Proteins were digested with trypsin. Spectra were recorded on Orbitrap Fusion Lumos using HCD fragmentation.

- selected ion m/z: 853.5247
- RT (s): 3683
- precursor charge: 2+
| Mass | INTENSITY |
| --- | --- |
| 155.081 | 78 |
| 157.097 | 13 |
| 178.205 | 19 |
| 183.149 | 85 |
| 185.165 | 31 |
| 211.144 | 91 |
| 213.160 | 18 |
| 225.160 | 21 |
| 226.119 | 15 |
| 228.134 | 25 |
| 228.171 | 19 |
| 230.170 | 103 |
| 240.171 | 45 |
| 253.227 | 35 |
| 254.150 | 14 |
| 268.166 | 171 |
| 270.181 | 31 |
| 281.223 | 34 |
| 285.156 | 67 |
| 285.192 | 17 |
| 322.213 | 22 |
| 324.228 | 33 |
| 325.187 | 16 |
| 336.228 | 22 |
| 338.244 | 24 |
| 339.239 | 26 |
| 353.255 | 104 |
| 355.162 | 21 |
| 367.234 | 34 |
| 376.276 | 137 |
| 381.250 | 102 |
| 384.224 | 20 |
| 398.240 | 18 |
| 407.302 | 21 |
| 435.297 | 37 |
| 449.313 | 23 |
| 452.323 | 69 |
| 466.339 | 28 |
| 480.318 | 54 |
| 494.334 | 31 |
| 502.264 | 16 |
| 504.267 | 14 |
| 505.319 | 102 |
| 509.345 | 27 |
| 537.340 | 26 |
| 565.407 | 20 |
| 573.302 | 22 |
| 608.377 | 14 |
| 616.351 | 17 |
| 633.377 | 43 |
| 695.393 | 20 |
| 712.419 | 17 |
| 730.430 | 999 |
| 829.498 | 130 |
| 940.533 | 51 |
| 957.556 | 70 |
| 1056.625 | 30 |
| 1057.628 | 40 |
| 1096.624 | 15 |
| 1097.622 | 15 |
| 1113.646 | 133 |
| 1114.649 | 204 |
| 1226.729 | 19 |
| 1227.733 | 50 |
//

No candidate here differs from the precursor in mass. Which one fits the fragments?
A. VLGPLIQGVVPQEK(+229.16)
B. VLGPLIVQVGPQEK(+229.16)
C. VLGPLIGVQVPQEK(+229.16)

Option C: VLGPLIGVQVPQEK(+229.16). Matched fragment ions of the b and y series: 11 for A, 10 for B and 13 for C.

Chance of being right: 0.99
Interpreted peaks: y1 376.28 | y2 505.32 | y3 633.38 | y4 730.43 | y5 829.50 | y6 957.56 | y7 1056.63 | y8 1113.65 | y9 1226.73 | b2 213.16 | b3 270.18 | b4 367.23 | b5 480.32 | y3-NH3 616.35 | y4-H2O 712.42 | y6-NH3 940.53 | y8-NH3 1096.62 | a2 185.17 | a4 339.24 | a5 452.32 | internal GP 155.08 | internal GV 157.10 | internal PL-CO 183.15 | internal PL 211.14 | internal PQ 226.12 | internal VQ 228.13 | internal LGP 268.17 | internal GVQ 285.16 | internal PLI 324.23 | internal QVP 325.19 | internal PQE 355.16 | internal LGPL 381.25 | internal GVQV 384.22 | internal IGVQ 398.24 | internal PLIGVQ 608.38 | intact tag 230.17 | y8-NH3 isotope 1097.62